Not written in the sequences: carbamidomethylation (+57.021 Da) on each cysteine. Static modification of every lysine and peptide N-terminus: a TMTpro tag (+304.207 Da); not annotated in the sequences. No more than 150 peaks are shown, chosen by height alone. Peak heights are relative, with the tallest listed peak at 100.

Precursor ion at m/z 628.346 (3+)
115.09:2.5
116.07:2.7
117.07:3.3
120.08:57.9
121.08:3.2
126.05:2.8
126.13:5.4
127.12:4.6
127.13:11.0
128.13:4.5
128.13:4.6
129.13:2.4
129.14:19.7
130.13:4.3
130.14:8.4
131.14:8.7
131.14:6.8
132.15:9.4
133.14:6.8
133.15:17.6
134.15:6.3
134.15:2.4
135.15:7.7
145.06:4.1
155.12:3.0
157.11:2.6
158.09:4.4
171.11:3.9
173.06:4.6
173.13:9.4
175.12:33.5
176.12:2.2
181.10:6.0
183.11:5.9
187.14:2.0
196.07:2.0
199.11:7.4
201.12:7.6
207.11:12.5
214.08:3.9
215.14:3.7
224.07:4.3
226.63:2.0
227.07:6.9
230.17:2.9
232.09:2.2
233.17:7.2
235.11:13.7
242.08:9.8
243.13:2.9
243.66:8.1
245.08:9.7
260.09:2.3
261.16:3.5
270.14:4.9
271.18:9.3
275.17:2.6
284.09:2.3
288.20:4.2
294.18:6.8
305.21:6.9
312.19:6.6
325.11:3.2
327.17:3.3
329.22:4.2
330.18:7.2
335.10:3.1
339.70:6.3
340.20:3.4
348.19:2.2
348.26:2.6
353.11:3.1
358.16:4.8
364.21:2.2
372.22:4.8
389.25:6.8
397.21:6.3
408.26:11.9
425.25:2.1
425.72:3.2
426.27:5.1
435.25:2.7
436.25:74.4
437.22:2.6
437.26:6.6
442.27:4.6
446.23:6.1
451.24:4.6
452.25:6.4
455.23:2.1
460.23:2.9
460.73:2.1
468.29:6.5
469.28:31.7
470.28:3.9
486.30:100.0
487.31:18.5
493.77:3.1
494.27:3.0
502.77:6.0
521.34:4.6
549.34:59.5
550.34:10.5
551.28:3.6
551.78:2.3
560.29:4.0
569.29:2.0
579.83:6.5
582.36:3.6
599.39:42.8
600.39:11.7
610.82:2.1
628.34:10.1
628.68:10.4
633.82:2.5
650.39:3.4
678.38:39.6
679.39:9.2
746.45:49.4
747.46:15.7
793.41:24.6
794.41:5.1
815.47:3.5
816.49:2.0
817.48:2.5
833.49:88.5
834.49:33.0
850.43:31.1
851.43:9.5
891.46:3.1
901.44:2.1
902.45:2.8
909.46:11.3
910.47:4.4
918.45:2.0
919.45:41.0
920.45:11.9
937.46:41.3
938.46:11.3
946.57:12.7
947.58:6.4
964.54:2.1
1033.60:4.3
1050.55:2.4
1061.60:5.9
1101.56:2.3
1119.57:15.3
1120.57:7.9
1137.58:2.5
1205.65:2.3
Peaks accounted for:
int. GS-CO: 117.07
imm F: 120.08
imm F+i: 121.08
tag reporter: 126.13
tag reporter: 127.12
tag reporter: 127.13
tag reporter: 128.13
tag reporter: 128.13
tag reporter: 129.13
tag reporter: 129.14
tag reporter: 130.13
tag reporter: 130.14
tag reporter: 131.14
tag reporter: 131.14
tag reporter: 132.15
tag reporter: 133.14
tag reporter: 133.15
tag reporter: 134.15
tag reporter: 134.15
tag reporter: 135.15
int. GS: 145.06
y1-H2O: 157.11
y1-NH3: 158.09
int. PT-CO: 171.11
int. N(deam)G: 173.06
int. SL-CO: 173.13
y1: 175.12
y1+i: 176.12
int. PT-H2O: 181.10
int. SL-H2O: 183.11
int. TL-CO: 187.14
int. PT: 199.11
int. SL: 201.12
int. SF-CO: 207.11
int. TL: 215.14
int. EN(deam)-H2O: 227.07
int. FL-CO: 233.17
int. SF: 235.11
int. N(deam)GS-H2O: 242.08
int. IE: 243.13
y4^2: 243.66
int. EN(deam): 245.08
int. N(deam)GS: 260.09
int. FL: 261.16
y2-NH3: 271.18
y2: 288.20
int. LPT-H2O: 294.18
intact tag: 305.21
int. LPT: 312.19
int. LSF-H2O: 330.18
int. LSF: 348.19
int. IEN(deam): 358.16
y3-NH3: 372.22
y3: 389.25
a1: 408.26
b1: 436.25
b1+i: 437.26
y4-H2O: 468.29
y4-NH3: 469.28
y4-NH3+i: 470.28
y4: 486.30
y4+i: 487.31
a2: 521.34
b2: 549.34
b2+i: 550.34
y5-NH3: 582.36
y5: 599.39
y5+i: 600.39
p^3: 628.34
p^3+i: 628.68
a3: 650.39
b3: 678.38
b3+i: 679.39
y6: 746.45
y6+i: 747.46
b4: 793.41
b4+i: 794.41
y7-H2O: 815.47
y7: 833.49
y7+i: 834.49
b5: 850.43
b5+i: 851.43
a6: 909.46
a6+i: 910.47
b6-H2O: 919.45
b6-H2O+i: 920.45
b6: 937.46
b6+i: 938.46
y8: 946.57
y8+i: 947.58
y9: 1033.60
b7: 1050.55
b8-H2O: 1119.57
b8-H2O+i: 1120.57
b8: 1137.58
y11: 1205.65
Interpretation: MIEN(deam)GSLSFLPTLR (confident, 99%)
Formula: C78[13C]7H140N18[15N]2O25S
Matched intensity: 88%
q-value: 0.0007
Protein: Biglycan (BGN, P21810)
Taxon: Homo sapiens
Residues the ladder does not order: none

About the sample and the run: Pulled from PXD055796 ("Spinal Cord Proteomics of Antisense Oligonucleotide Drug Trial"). This sample is of Homo sapiens origin. Sample conditions: run type: fraction series; material: spinal cord tissue; extract: high-pH reversed-phase peptide fraction; fraction: 05. Protein cleavage by trypsin. Note that the data were acquired on Orbitrap Astral with HCD fragmentation.